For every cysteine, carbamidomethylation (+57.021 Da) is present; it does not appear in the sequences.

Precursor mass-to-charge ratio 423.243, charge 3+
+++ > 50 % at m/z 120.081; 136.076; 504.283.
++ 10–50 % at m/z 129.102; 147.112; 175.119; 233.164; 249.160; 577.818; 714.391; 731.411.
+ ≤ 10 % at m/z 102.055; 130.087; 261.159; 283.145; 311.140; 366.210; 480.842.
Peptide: LFYLSEAIRR
ID confidence: very likely, 90%
Modifications: none
Source protein: Carbamoyl phosphate synthase large chain (carB, Q8DUP3)
Residues: 432-441
Organism: Streptococcus mutans
Observed mass: 1266.707 Da
Stretches of unproven order: Y3-L4, S5-R9
What each peak is: Imm-E = 102.055, Imm-F = 120.081, Imm-Y = 136.076, y1 = 175.119, a2 = 233.164, b2 = 261.159, FY-CO internal = 283.145, FY internal = 311.140, y6++ = 366.210, y8++ = 504.283, y9++ = 577.818, y6-NH3 = 714.391, y6 = 731.411

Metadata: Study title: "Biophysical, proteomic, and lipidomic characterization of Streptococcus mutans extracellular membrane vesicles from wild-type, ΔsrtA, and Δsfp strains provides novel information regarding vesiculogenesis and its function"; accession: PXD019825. The sample was sourced from Streptococcus mutans serotype C. Sample details: material: cytoplasmic membrane; medium: Terleckyj defined medium; genotype: srtA deletion. Proteolysis was carried out with trypsin. MS used: Q Exactive HF.